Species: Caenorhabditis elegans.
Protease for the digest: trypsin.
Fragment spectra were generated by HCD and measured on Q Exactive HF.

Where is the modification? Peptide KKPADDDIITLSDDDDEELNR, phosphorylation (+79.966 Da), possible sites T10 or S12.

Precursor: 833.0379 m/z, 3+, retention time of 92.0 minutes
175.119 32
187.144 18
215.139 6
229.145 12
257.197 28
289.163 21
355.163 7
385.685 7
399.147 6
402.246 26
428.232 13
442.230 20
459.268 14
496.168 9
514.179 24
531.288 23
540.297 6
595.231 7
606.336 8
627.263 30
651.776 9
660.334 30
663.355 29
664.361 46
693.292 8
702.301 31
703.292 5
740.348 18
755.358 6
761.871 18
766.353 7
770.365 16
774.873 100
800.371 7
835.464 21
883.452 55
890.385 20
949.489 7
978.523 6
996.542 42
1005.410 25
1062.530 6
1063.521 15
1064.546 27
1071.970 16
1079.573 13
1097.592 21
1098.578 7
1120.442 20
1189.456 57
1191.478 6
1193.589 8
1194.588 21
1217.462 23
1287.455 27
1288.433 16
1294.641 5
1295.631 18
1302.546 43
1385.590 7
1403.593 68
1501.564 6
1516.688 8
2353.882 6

A modification at S12 accounts for b10 at 1097.592 and y10 at 1287.455, whereas one at T10 does not. S12 carries the modification: KKPADDDIITLS(+79.97)DDDDEELNR.

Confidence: 0.99
Marked peaks: 1403.593: y12-H3PO4, 1189.456: y10-H3PO4, 883.452: b8, 1302.546: y11-H3PO4, 996.542: b9, 175.119: y1, 702.301: y12-H3PO4++, 627.263: int. PADDDI, 660.334: y5, 257.197: b2, 1287.455: y10, 402.246: y3, 1005.410: y8, 514.179: int. PADDD, 531.288: y4, 1097.592: b10, 289.163: y2, 890.385: y7, 442.230: b8++, 1120.442: y9, 187.144: int. IT-CO, 1071.970: y19-H3PO4++, 770.365: b7, 1079.573: b10-H2O, 651.776: y11-H3PO4++, 1516.688: y13-H3PO4, 800.371: parent-H3PO4+++, 385.685: b7++, 595.231: y10-H3PO4++, 1501.564: y12, 540.297: b10-H2O++, 215.139: int. IT, 978.523: b9-H2O